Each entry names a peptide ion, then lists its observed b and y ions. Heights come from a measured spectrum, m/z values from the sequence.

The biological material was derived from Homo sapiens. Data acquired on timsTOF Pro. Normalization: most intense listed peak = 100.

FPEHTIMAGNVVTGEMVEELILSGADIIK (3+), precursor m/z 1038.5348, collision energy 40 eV
616.366 49 y6
699.348 72 b13²⁺
703.398 62 y7
816.483 54 y8
929.567 45 y9
971.956 32 b18²⁺
1042.651 37 y10
1093.019 100 b20²⁺
1098.504 45 b10
1149.561 61 b21²⁺
1249.619 79 b23²⁺
1300.736 86 y12

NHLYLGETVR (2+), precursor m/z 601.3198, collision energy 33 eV
365.193 35 b3
504.278 29 y4
528.257 39 b4
561.299 51 y5
641.341 41 b5
674.383 100 y6
837.446 45 y7

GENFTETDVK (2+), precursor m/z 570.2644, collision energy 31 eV
246.181 66 y2
448.183 82 b4
462.256 71 y4
591.298 51 y5
692.346 100 y6
839.415 32 y7
953.457 33 y8

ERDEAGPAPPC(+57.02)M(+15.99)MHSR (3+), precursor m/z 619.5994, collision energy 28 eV
462.215 64 b9²⁺
467.688 76 y7²⁺
516.215 74 y8²⁺
530.221 32 b4
530.250 61 y4
658.279 100 b6
677.286 72 y5
826.369 81 b8
837.316 41 y6
934.369 50 y7
1031.422 90 y8

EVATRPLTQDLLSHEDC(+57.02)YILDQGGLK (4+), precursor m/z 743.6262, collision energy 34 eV
229.118 23 b2
300.155 27 b3
374.240 40 y4
502.298 44 y5
556.291 3 b10²⁺
557.304 20 b5
617.325 50 y6
654.357 26 b6
669.375 23 b12²⁺
730.409 100 y7
767.441 31 b7
774.362 31 y13²⁺
781.420 49 b14²⁺
817.878 31 y14²⁺
843.493 28 y8
845.942 24 b15²⁺
868.489 39 b8
874.420 48 y15²⁺
930.962 30 y16²⁺
983.470 21 b17²⁺
988.475 37 y17²⁺
996.547 22 b9
1052.504 22 y18²⁺
1065.002 38 b18²⁺
1121.544 33 b19²⁺
1208.097 31 y21²⁺
1281.614 7 y11